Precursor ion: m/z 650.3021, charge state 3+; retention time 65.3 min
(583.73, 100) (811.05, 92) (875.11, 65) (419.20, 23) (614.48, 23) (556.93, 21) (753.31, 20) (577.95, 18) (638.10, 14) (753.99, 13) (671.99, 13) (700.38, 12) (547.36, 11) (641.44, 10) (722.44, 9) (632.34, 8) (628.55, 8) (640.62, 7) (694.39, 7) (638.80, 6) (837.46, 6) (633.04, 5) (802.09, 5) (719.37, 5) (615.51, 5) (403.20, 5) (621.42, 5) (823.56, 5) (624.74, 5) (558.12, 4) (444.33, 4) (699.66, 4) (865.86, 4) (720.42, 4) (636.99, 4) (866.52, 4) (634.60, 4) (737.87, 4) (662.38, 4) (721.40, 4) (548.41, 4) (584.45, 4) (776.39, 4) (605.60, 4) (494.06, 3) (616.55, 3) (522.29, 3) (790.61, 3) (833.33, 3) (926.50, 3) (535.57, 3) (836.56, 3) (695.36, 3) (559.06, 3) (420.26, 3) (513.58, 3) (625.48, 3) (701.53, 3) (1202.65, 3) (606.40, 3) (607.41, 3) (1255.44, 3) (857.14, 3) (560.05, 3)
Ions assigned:
y3 +PFR 419.20
y4 +K 547.36
y6 +EF 823.56
y9²⁺ +SSD 556.93
y10²⁺ +D 614.48
y11²⁺ +D 671.99
y12²⁺ +Y 753.31
y13²⁺ +D 811.05
y14²⁺ +K 875.11
y14³⁺ 583.73
b4 444.33
b5 +Y 607.41
b6 +D 722.44
b7 +D 837.46
b11 1255.44
y14-H2O³⁺ or y14-NH3³⁺ 577.95
y3+i 420.26
y4+i 548.41
Ranking:
1) SIKDYDDSSDEFKPFR - firm
Modified residues: none
Error: -0.3 ppm
Share of listed intensity explained: 65%
Source protein: N-acetylmuramoyl-L-alanine amidase domain protein (NWMN_2543, A0A0H3KJ61)
Residues: 485-500
Residues whose order the peaks leave open: S1-I2, S8-D10, P14-R16

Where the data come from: Sample source (organism): Staphylococcus aureus subsp. aureus str. Newman. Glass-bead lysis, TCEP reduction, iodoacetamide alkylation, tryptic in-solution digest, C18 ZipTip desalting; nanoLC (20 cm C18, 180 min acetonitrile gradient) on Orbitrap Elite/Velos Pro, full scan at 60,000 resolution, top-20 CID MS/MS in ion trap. Digestion enzyme: trypsin. The fragments were produced by CID. Fragments were measured at unit resolution, so match them within 0.5 m/z.